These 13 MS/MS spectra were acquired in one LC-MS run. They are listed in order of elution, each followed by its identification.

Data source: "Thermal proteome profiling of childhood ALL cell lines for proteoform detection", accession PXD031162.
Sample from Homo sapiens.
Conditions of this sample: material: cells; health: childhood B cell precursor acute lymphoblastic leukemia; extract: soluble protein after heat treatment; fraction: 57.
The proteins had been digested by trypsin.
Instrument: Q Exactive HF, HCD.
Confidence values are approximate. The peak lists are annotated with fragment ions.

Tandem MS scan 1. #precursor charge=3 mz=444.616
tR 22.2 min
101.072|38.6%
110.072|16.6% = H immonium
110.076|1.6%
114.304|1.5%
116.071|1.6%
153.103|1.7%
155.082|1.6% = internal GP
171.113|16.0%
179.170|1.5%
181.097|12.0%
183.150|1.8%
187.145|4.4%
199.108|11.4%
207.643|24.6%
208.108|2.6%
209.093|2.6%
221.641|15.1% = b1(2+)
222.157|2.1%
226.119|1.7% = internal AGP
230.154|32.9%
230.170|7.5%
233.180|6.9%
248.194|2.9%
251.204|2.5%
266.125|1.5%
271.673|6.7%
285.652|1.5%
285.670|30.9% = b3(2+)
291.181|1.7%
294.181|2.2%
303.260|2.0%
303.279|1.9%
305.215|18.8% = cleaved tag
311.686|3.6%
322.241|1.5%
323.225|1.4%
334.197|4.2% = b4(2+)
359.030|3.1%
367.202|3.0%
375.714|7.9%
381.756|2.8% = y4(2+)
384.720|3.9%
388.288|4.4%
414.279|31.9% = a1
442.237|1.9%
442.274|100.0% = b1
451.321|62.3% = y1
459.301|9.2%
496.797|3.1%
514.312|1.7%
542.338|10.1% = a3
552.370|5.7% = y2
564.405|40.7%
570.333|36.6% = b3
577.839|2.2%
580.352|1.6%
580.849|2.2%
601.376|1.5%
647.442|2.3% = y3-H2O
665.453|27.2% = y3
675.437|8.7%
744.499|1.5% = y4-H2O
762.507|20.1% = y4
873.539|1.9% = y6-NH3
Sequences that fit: {"[+304.2071]-HAGPITK[+304.2071]": "95%"}
Residues whose order the peaks leave open: A2-G3

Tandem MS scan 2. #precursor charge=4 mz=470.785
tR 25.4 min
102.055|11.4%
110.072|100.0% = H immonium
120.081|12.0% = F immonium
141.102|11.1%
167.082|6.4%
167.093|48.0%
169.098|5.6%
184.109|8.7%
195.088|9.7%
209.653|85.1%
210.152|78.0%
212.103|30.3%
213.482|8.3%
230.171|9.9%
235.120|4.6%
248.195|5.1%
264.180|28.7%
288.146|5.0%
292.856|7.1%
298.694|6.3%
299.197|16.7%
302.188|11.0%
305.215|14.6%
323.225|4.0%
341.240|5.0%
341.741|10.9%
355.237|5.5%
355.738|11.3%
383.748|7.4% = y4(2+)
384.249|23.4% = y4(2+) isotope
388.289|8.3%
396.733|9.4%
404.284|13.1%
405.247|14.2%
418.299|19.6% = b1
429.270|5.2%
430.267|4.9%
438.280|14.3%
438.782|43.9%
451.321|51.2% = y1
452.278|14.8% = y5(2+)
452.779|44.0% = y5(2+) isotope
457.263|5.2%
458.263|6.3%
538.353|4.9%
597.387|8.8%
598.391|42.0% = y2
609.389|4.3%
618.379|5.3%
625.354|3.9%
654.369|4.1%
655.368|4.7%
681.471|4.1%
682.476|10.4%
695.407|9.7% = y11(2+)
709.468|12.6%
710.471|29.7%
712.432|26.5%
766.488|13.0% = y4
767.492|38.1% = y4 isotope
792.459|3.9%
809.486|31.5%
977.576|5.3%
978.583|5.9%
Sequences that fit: {"[+304.2071]-IAVTGTGAHPAFK[+304.2071] via the M+2 peak": "99%"}
Residues whose order the peaks leave open: V3-A8, P10-A11

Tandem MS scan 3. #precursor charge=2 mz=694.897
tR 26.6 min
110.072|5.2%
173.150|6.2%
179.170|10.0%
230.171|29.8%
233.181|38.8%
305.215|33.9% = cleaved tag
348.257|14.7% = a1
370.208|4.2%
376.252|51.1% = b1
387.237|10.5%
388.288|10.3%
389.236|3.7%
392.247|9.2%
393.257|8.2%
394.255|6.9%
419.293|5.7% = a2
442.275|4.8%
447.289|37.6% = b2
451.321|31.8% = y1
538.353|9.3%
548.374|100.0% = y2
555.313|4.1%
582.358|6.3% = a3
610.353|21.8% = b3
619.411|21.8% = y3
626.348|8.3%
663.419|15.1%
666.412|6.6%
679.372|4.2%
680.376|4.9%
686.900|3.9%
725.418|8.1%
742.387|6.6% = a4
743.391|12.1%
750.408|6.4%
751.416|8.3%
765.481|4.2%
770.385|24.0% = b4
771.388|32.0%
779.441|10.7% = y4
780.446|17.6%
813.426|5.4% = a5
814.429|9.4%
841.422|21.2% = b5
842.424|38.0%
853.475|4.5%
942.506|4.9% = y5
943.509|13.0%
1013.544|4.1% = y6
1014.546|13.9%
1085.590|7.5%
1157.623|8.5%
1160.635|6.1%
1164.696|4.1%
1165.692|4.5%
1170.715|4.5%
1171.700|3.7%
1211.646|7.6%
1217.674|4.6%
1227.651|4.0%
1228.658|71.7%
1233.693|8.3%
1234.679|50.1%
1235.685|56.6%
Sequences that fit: {"[+304.2071]-AAYC[+57.0215]APK[+304.2071]": "99%"}
Residues whose order the peaks leave open: none

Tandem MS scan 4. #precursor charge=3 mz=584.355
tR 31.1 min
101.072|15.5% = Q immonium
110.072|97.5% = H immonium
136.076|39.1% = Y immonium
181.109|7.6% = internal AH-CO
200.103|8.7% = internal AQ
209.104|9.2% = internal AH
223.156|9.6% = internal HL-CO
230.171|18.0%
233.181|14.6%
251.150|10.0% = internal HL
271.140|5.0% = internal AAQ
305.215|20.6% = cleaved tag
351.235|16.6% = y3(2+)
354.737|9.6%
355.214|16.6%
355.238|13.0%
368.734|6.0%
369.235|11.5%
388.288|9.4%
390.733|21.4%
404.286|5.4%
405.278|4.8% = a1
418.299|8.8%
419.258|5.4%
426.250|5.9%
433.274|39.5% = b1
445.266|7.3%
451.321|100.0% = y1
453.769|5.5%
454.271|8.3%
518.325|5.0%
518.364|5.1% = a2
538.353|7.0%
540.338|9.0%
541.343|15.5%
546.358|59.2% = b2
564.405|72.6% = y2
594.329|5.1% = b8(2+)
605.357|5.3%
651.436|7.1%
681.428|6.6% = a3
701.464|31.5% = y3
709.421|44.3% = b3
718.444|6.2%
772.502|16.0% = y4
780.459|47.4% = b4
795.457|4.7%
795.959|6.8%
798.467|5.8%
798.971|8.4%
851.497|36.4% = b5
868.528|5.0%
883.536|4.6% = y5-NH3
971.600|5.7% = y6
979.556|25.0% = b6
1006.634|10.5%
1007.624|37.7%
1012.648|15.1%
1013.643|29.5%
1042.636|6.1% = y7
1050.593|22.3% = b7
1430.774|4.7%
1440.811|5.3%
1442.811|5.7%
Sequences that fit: {"[+304.2071]-QLYAAQAHLK[+304.2071]": "99%"}
Residues whose order the peaks leave open: none

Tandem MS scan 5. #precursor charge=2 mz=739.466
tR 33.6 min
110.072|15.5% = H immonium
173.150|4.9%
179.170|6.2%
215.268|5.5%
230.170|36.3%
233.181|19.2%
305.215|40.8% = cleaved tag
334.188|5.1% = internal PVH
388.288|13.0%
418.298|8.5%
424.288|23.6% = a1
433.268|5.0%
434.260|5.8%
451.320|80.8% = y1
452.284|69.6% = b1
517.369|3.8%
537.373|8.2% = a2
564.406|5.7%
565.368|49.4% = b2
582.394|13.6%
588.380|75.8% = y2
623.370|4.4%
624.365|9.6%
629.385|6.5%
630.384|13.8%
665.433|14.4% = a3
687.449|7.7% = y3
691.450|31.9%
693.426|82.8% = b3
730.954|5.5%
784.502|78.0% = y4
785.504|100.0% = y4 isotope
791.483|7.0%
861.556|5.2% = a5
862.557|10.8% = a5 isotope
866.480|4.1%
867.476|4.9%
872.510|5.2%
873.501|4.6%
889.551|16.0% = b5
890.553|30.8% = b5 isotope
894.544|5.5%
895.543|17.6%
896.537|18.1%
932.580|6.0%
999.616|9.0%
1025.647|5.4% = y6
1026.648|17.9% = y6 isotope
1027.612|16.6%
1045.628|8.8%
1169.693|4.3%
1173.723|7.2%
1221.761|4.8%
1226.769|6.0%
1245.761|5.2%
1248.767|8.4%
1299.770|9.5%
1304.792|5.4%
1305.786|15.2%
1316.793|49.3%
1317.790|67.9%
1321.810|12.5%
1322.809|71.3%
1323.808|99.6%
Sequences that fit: {"[+304.2071]-FLQPVHK[+304.2071] via the M+1 peak": "99%"}
Residues whose order the peaks leave open: none

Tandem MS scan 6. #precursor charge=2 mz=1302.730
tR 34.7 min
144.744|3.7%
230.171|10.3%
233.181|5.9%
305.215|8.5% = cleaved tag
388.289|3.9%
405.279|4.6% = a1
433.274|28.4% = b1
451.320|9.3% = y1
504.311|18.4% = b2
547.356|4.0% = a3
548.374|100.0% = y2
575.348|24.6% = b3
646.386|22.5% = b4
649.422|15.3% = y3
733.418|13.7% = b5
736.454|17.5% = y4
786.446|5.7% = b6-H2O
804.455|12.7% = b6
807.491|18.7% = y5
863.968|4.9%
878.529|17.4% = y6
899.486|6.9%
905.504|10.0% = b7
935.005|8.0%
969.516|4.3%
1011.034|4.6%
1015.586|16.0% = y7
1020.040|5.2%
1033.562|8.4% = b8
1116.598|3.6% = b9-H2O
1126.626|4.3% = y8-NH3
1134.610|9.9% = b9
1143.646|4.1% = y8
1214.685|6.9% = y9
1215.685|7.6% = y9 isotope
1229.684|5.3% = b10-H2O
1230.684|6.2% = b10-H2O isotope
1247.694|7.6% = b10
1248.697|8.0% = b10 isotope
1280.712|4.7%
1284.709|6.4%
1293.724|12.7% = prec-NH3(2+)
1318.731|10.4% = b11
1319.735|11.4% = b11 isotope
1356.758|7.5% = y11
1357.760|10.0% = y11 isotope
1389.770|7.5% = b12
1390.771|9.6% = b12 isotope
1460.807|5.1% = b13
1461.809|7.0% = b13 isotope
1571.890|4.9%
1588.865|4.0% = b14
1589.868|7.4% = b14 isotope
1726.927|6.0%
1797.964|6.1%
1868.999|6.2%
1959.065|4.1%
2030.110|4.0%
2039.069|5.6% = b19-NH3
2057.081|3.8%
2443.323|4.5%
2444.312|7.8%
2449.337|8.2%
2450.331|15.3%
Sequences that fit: {"[+304.2071]-QAAASATQTIAAAQHAASTPK[+304.2071] via the M+1 peak": "99%"}
Residues whose order the peaks leave open: none

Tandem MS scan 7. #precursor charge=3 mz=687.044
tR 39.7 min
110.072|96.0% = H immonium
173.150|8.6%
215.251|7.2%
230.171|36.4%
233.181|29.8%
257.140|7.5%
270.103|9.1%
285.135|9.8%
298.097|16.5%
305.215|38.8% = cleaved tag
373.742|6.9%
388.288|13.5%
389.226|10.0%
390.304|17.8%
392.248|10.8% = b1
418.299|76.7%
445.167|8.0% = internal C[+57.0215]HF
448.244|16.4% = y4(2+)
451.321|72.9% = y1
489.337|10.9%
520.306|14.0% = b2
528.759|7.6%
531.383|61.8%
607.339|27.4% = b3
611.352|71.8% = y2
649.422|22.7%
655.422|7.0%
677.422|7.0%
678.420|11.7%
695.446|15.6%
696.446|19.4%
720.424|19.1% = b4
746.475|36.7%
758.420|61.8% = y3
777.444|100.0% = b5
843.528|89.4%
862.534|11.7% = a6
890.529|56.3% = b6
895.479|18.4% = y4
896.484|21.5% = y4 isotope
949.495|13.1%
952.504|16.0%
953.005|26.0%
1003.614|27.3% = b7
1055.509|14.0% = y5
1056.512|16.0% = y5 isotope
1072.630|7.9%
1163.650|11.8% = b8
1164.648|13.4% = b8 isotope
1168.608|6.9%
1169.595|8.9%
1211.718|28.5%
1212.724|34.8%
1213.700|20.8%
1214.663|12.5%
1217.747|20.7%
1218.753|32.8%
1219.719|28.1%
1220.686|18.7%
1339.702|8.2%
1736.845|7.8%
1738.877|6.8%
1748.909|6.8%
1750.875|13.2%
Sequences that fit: {"[+304.2071]-SQSLGIIC[+57.0215]HFC[+57.0215]K[+304.2071] via the M+1 peak": "99%"}
Residues whose order the peaks leave open: none

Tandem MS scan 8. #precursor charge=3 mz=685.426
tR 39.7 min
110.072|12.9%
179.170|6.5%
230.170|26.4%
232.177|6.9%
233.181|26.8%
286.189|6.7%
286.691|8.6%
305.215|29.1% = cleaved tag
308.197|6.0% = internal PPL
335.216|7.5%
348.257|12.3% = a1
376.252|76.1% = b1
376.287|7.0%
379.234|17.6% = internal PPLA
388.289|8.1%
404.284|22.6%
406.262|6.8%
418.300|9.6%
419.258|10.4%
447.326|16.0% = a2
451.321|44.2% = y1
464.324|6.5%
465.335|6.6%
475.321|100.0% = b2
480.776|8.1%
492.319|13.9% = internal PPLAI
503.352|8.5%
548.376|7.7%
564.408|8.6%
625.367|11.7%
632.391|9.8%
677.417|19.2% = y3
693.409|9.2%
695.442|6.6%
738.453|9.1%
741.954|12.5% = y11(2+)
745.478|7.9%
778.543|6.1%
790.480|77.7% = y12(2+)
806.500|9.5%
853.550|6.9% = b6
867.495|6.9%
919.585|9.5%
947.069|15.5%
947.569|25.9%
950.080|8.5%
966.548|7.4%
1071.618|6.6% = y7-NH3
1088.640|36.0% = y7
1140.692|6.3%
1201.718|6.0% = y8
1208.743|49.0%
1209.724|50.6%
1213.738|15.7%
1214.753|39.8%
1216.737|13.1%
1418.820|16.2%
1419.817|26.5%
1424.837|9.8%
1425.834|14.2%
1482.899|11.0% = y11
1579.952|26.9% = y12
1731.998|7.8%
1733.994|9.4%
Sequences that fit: {"[+304.2071]-AVPPLAIPSARPEK[+304.2071]": "99%"}
Residues whose order the peaks leave open: P4-A6, P8-R11, P12-E13

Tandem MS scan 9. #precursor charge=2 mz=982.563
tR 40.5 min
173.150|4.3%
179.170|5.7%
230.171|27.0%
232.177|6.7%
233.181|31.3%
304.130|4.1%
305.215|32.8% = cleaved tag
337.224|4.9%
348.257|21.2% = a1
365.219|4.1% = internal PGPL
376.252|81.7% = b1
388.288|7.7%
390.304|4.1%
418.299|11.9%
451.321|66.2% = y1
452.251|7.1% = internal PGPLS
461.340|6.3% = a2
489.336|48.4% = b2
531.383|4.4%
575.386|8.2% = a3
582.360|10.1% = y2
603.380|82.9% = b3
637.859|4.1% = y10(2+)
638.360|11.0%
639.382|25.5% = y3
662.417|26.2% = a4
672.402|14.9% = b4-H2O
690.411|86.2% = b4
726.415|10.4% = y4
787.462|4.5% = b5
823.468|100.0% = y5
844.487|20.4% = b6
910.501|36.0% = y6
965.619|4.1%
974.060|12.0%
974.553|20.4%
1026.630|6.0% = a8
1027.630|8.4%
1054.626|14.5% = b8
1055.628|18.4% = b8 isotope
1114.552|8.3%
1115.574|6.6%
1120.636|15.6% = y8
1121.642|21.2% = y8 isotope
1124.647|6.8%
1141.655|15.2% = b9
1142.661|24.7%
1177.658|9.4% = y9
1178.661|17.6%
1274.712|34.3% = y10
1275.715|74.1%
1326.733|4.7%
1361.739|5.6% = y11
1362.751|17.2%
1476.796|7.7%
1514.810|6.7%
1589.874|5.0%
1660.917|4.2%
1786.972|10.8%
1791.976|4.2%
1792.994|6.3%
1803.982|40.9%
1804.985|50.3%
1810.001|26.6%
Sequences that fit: {"[+304.2071]-ALNSPGPLSPSGMK[+304.2071]": "99%"}
Residues whose order the peaks leave open: P7-L8

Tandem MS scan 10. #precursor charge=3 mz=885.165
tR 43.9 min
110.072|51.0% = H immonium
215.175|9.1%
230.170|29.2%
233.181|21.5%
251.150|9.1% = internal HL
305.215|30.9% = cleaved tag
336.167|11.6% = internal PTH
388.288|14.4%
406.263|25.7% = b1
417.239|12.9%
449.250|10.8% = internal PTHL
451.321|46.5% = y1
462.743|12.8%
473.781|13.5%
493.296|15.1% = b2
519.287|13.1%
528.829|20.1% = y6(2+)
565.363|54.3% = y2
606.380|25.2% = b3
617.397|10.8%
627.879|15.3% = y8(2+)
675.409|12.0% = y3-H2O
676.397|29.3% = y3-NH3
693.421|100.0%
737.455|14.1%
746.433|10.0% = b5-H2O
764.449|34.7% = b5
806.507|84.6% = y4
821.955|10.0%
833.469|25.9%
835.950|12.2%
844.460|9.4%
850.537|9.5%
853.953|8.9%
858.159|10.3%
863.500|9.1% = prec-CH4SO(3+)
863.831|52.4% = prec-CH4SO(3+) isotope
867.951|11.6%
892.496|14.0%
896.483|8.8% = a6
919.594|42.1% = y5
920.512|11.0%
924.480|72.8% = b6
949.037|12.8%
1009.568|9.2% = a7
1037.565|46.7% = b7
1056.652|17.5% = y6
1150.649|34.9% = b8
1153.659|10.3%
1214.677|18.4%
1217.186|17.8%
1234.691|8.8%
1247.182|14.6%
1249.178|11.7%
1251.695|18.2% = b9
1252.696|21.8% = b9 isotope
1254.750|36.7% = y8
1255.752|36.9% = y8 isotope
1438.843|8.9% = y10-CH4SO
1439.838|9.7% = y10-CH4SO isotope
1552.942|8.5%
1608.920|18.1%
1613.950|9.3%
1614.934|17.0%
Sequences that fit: {"[+304.2071]-TSLSAC[+57.0215]IITM[+15.9949]PTHLIQNK[+304.2071] via the M+1 peak": "99%"}
Residues whose order the peaks leave open: S4-A5, P11-T12, I15-Q16

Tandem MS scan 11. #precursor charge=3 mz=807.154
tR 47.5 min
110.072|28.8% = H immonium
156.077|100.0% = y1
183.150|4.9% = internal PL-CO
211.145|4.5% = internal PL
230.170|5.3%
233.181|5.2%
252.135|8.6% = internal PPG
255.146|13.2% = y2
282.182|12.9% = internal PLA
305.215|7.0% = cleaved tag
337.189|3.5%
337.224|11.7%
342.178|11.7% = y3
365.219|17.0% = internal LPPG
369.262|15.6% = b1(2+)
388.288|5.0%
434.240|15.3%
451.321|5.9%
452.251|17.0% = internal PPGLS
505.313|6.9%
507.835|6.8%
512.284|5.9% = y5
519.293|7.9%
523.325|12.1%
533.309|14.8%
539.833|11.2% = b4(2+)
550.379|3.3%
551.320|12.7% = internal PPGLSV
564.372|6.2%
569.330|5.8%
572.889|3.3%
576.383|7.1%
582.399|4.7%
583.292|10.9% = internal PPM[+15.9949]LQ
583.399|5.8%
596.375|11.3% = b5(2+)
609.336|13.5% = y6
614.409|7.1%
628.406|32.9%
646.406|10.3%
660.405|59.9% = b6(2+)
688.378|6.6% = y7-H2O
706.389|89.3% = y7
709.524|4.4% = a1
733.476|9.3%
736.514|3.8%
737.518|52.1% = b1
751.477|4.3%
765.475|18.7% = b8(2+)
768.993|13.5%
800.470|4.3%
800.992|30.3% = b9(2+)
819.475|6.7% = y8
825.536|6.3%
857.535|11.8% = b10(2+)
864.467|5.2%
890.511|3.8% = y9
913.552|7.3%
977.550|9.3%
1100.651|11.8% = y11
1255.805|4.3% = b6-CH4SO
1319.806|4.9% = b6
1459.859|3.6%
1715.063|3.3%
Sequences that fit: {"[+304.2071]-K[+304.2071]PPM[+15.9949]LQPLALPPGLSVH": "99%"}
Residues whose order the peaks leave open: P2-M4, P7-L8, G13-L14

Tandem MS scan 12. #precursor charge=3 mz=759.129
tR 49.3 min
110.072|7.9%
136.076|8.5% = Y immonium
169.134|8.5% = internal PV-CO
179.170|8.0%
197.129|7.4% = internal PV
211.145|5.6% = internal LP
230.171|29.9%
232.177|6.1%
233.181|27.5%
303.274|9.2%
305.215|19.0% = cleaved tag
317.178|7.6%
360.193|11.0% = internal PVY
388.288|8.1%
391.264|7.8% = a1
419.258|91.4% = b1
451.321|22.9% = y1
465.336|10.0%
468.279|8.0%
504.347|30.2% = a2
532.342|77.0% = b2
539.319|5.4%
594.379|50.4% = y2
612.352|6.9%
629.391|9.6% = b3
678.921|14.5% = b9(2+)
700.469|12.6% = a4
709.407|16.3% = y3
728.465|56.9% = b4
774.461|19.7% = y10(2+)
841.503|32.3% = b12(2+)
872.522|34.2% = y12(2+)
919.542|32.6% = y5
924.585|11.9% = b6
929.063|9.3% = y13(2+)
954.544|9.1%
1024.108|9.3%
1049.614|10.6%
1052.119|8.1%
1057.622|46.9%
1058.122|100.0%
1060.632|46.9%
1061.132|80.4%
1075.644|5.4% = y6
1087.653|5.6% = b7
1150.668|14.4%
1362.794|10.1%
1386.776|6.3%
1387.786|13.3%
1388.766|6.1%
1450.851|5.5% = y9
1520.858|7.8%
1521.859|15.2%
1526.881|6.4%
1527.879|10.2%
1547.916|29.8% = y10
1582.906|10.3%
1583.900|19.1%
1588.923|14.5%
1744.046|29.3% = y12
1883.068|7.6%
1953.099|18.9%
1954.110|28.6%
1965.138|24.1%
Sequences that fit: {"[+304.2071]-NLPVPVYLRPLDE[+14.0157]K[+304.2071]": "90%"}
Residues whose order the peaks leave open: P10-L11

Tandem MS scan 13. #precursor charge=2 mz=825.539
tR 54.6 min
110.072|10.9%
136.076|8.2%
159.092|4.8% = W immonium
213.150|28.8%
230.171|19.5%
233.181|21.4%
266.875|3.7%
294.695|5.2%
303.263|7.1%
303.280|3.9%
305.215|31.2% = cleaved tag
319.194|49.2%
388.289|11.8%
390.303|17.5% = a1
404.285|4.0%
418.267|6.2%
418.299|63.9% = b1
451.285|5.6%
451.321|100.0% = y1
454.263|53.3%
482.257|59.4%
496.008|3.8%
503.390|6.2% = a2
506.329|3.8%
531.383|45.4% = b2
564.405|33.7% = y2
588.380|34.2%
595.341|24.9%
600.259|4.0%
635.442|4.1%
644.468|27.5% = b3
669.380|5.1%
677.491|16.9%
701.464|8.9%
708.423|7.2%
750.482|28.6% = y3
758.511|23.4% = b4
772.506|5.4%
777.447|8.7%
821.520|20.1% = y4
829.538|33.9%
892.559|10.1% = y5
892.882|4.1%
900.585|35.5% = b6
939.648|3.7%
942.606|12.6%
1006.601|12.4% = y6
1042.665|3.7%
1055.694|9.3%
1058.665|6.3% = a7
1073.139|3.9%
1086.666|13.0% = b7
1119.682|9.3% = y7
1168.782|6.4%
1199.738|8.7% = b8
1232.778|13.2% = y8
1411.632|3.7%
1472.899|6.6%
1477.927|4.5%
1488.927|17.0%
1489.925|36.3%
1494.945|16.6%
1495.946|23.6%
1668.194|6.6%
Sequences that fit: {"[+304.2071]-ILLNAAWLK[+304.2071]": "99%"}
Residues whose order the peaks leave open: none